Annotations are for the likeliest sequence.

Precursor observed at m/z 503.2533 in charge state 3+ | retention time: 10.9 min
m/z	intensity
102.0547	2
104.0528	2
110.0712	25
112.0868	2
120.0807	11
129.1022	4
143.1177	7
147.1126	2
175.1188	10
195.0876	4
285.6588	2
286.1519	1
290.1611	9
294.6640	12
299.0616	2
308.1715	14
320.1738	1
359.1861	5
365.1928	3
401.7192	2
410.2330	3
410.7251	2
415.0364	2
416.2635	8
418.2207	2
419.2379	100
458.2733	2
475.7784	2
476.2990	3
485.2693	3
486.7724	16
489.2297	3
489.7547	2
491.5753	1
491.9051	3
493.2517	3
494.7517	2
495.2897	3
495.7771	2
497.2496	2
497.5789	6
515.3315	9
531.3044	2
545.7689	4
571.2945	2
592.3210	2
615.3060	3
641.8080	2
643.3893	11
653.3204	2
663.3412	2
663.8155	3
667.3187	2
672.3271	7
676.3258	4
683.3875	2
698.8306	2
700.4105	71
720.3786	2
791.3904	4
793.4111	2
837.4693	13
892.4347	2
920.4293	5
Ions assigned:
175.1188 y1
294.6640 y4²⁺
359.1861 y5²⁺
489.2297 y7²⁺
545.7689 y8²⁺
418.2207 b3
531.3044 b4
791.3904 b6
920.4293 b7
667.3187 b10²⁺
286.1519 y2-H2O
571.2945 y4-NH3
285.6588 y4-H2O²⁺
615.3060 y9-NH3²⁺
672.3271 y10-NH3²⁺
892.4347 a7
497.2496 precursor-H2O³⁺
497.5789 precursor-NH3³⁺
102.0547 Imm-E
104.0528 Imm-M
112.0868 Imm-R-NH3
120.0807 Imm-F
Call: FNRLMEEQRER
Assignment confidence: almost certain
Precursor mass error: +1.3 ppm
Share of listed intensity explained: 20%
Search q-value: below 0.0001

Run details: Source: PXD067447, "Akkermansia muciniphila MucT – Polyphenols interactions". Species: Akkermansia muciniphila ATCC BAA-835. Conditions of this sample: strain: MucT (ATCC BAA-835); material: cells; medium: basal medium; treatment: vehicle control; time: 12 h. Proteolytic enzyme: trypsin. Precursors were fragmented using HCD; instrument: Orbitrap Exploris 480.